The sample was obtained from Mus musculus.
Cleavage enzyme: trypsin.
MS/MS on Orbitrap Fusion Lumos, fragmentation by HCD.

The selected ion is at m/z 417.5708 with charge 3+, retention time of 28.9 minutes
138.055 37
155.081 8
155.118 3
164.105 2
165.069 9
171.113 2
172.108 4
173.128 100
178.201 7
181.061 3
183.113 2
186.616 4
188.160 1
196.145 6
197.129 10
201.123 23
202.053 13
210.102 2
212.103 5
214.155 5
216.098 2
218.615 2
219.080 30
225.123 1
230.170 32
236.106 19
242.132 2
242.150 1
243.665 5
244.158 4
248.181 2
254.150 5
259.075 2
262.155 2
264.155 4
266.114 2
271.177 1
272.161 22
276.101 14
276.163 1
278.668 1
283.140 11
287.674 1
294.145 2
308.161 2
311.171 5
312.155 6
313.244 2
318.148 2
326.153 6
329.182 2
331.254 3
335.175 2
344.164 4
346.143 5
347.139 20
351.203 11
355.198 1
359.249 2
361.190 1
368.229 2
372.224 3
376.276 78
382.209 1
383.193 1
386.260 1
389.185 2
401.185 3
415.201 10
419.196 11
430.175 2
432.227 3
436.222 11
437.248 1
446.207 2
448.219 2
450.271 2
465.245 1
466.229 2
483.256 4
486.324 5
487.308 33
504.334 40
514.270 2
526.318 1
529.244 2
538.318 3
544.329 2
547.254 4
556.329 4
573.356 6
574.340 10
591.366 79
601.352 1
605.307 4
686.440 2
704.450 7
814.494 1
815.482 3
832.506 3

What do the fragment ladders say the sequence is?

The uncharged mass of the precursor at m/z 417.5708 (3+) is 1249.691 Da.

y series (read from the C-terminus; start 19.018, water plus a proton):
y1 376.276: +357.258 = K(+229.16)
y2 504.334: +128.058 = Q
y3 591.366: +87.032 = S
y4 704.450: +113.084 = L/I
y5 832.506: +128.056 = Q
Beyond the last y ion, up to the whole peptide (MH+): 418.19 = a gap (residues unknown)

From the N-terminus, the b series, with one proton (1.007) as its origin:
b2 201.123: +200.116 = perhaps L/I + S, or T + V (order unknown)
b3 272.161: +71.038 = A
b4 419.196: +147.035 = M(+15.99)
b5 547.254: +128.058 = Q

These steps get as far as {200.116}AM(+15.99)QLSQK(+229.16), leaving the gaps open. Each L may be isoleucine.

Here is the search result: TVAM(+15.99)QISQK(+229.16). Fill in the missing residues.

200.116 Da is TV, whose residues add up to 200.116.
The whole peptide comes to 1249.690 Da, against 1249.691 measured.

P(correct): 99%
Ion assignments:
- 376.276: y1+ +K(+229.16)
- 504.334: y2+ +Q
- 591.366: y3+ +S
- 704.450: y4+ +I
- 832.506: y5+ +Q
- 201.123: b2+ +TV
- 272.161: b3+ +A
- 419.196: b4+ +M(+15.99)
- 547.254: b5+ +Q
- 359.249: y1-NH3+
- 486.324: y2-H2O+
- 487.308: y2-NH3+
- 244.158: y2-NH3++
- 573.356: y3-H2O+
- 574.340: y3-NH3+
- 287.674: y3-NH3++
- 686.440: y4-H2O+
- 814.494: y5-H2O+
- 815.482: y5-NH3+
- 183.113: b2-H2O+
- 254.150: b3-H2O+
- 355.198: b4-CH4SO+
- 401.185: b4-H2O+
- 483.256: b5-CH4SO+
- 529.244: b5-H2O+
- 173.128: a2+
- 171.113: VA internal
- 214.155: QI-CO internal
- 216.098: SQ internal
- 219.080: AM(+15.99) internal
- 242.150: QI internal
- 276.101: M(+15.99)Q internal
- 311.171: QIS-H2O internal
- 318.148: VAM(+15.99) internal
- 329.182: QIS internal
- 347.139: AM(+15.99)Q internal
- 389.185: M(+15.99)QI internal
- 446.207: VAM(+15.99)Q internal
- 230.170: intact tag